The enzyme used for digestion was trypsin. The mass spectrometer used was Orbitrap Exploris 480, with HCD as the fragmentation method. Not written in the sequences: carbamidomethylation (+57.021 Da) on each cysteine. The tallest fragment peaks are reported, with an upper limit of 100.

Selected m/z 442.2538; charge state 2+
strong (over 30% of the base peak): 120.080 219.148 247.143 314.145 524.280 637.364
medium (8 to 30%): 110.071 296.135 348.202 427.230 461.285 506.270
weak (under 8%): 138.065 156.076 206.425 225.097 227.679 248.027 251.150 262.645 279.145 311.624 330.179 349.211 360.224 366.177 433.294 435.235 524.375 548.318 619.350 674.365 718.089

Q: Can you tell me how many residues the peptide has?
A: 8 residues in total.

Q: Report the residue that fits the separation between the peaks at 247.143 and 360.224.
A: The distance between the peaks is 113.081, which fits the residue mass of leucine or isoleucine (L/I), 113.084.

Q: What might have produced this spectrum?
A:
1) FVIPLHSA (0.99)

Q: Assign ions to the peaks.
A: 110.071 -> imm H, 120.080 -> imm F, 219.148 -> a2, 225.097 -> internal HS, 247.143 -> b2, 251.150 -> internal LH, 262.645 -> y5++, 296.135 -> y3-H2O, 314.145 -> y3, 348.202 -> internal PLH, 360.224 -> b3, 427.230 -> y4, 435.235 -> internal PLHS, 461.285 -> internal IPLH, 506.270 -> y5-H2O, 524.280 -> y5, 619.350 -> y6-H2O, 637.364 -> y6

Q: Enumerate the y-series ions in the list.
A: y3, y4, y5 and y6.

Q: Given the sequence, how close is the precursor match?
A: Since the calculated m/z is 442.2554, the error works out to -3.7 ppm.

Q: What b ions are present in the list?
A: b2 and b3.

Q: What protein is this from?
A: Enhancer of mRNA-decapping protein 3 (EDC3, Q96F86), residues 501 to 508.